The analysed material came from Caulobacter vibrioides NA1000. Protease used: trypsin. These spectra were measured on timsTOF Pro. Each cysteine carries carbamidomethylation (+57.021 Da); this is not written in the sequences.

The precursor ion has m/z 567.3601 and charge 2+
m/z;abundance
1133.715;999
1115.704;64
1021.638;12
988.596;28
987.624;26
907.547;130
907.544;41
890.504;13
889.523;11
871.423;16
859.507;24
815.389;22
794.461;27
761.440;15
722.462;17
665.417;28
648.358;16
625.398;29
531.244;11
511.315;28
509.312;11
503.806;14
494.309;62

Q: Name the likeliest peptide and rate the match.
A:
- IIIERPHKK | high, 99%

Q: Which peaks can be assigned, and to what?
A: b8++ (494.309); y4+ (509.312); b5+ (625.398); y5+ (665.417); b6+ (722.462); y6+ (794.461); b7+ (859.507); y7-H2O+ (889.523); y7-NH3+ (890.504); y7+ (907.547); b8+ (987.624); parent+ (1133.715)

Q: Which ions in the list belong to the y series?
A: y4, y5, y6 and y7.

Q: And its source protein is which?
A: Small ribosomal subunit protein uS3 (rpsC, B8H4E0), residues 55 to 63.

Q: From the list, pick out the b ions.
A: b5, b6, b7 and b8.

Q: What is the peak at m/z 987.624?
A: The ion b8+ gives the peak at m/z 987.624; it corresponds to the first 8 residues (IIIERPHK), charge 1+.